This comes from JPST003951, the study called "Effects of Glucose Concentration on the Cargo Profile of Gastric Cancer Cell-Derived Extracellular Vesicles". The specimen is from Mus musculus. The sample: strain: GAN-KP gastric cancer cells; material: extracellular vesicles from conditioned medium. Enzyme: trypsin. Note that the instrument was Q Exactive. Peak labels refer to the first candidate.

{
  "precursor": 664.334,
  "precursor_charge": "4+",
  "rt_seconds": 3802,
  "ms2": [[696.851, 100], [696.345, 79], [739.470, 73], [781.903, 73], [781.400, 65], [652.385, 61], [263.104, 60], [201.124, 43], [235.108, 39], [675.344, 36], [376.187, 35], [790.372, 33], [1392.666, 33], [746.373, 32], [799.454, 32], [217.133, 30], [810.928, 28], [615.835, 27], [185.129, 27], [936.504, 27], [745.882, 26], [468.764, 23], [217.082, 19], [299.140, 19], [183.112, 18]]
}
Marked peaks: 652.385 y5, 799.454 y6, 936.504 y7, 468.764 y7(2+), 696.345 y10(2+), 745.882 y11(2+), 781.400 y12(2+), 675.344 y16(3+), 201.124 b2, 183.112 b2-18, 696.851 y10(2+) M+1, 781.903 y12(2+) M+1
Peptide candidates:
1. VTEGPFFSEVAVYYEHFHQVIR (confidence 90%)
Modified residues: none
Elemental formula: C126H176N30O34
Bonds covered: 8 of 21
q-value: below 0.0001
Source protein: Alpha-mannosidase 2x (Man2a2, Q8BRK9)
Residues: 835-856
Taxon: Mus musculus